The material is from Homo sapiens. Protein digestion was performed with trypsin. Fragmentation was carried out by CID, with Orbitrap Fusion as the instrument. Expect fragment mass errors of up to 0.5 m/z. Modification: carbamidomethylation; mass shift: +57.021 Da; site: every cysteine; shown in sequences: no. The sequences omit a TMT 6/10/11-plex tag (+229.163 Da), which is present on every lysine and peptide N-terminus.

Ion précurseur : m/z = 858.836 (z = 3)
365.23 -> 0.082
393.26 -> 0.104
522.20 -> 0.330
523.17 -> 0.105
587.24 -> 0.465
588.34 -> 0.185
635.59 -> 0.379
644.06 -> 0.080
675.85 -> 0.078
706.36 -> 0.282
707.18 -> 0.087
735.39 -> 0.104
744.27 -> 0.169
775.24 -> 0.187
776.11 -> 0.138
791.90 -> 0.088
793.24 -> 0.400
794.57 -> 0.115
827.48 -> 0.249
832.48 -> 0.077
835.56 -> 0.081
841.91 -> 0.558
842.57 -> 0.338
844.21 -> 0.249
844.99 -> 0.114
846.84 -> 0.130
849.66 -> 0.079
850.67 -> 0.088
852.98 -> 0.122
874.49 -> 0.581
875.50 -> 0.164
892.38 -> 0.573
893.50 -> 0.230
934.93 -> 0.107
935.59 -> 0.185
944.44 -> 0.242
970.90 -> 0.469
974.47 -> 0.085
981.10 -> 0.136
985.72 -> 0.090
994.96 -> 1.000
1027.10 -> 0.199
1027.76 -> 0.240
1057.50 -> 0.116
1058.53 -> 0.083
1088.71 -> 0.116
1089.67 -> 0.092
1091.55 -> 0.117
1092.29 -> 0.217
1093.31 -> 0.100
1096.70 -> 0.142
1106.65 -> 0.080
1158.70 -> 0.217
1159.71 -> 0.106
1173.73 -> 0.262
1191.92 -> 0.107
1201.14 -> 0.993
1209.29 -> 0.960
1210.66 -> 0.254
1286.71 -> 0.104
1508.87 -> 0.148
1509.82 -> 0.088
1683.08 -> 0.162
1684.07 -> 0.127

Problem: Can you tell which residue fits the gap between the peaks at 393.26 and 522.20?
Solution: The match is glutamate (E): gap 128.94, residue mass 129.04.

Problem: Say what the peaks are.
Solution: {"365.23": "a1", "393.26": "b1", "522.20": "b2", "523.17": "b2 M+1", "587.24": "y5", "644.06": "y9++", "706.36": "b4", "707.18": "b4 M+1", "744.27": "y11++", "793.24": "b5 or y12++", "841.91": "y13++", "852.98": "prec-H2O+++", "874.49": "b6-H2O", "875.50": "b6-H2O M+1", "892.38": "b6", "893.50": "b6 M+1", "934.93": "y15++", "944.44": "y6", "970.90": "y16++", "985.72": "b14-H2O++", "994.96": "b14++", "1027.10": "y17++", "1057.50": "y7", "1058.53": "y7 M+1", "1088.71": "b8", "1089.67": "b8 M+1", "1091.55": "y18++", "1158.70": "y8", "1159.71": "y8 M+1", "1201.14": "b18++", "1286.71": "y9", "1683.08": "y13", "1684.07": "y13 M+1"}

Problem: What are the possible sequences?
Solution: {"YEIASVPVSLQTLKPVTDR": "99%"}

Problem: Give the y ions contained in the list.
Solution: y5, y6, y7, y8, y9, y11, y13, y15, y16, y17 and y18.

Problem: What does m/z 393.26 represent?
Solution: The peak at m/z 393.26 belongs to b1, i.e. the first residue (Y), charge 1+.

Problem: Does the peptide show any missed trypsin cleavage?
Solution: No.